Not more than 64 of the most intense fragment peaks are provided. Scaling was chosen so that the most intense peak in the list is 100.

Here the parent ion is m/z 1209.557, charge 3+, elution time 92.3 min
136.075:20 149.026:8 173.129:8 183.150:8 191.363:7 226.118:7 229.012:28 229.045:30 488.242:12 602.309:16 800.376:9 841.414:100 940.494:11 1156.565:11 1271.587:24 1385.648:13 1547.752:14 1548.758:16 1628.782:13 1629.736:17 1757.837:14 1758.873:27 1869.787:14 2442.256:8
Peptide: ESKEQQEDSSATSFSDLPLYLDDTVPQQSPER
Probability correct: 60%
Other possibilities: -
Peak annotations: 136.08 is immonium Y | 226.12 is internal PQ | 488.24 is y4 | 841.41 is y7 | 940.49 is y8 | 1156.57 is y10 | 1271.59 is y11 | 1547.75 is y13 | 1548.76 is y13 isotope | 1757.84 is y15 | 1869.79 is b17

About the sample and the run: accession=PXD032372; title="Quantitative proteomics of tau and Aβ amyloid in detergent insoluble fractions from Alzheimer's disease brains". The analysed material came from Homo sapiens. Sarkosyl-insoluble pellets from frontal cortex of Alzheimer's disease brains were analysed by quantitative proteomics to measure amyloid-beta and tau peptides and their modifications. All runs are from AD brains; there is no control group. Conditions of this sample: material: frontal cortex; clinical group: Alzheimer's disease. For digestion, trypsin was used. Which instrument and fragmentation? Orbitrap Eclipse and HCD.